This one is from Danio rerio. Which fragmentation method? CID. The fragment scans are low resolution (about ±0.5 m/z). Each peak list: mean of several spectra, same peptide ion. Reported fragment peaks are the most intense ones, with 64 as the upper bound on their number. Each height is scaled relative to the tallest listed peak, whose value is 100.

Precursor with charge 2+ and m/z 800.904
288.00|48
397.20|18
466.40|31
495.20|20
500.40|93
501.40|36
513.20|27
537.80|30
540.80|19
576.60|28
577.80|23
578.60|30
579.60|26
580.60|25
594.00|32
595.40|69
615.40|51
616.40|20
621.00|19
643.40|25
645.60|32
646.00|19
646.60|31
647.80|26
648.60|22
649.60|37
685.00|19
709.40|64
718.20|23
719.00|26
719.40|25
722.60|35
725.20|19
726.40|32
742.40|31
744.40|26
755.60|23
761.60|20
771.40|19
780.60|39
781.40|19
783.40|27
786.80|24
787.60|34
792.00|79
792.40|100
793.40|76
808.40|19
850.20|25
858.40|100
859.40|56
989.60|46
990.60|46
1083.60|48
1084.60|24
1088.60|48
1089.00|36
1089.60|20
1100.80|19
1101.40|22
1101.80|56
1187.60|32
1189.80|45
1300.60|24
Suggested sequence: QATIVVMDQDPDIR
ID confidence: confident, 99%
Molecular formula: C67H113N19O24S; Monoisotopic mass: 1599.7927 Da; Explained intensity: 36%; Bonds covered: 7 of 13
Interpreted peaks:
b4-NH3 397.20
b5-H2O or y8 2+ 495.20
y4 500.40
y4 13C 501.40
b5 513.20
b6-NH3 595.40
y5 615.40
y5 13C 616.40
precursor-H2O 2+ 792.00
y7 858.40
y7 13C 859.40
y8 989.60
b10-H2O 1083.60
y9 1088.60
b10 1101.80
y10 1187.60
y11 1300.60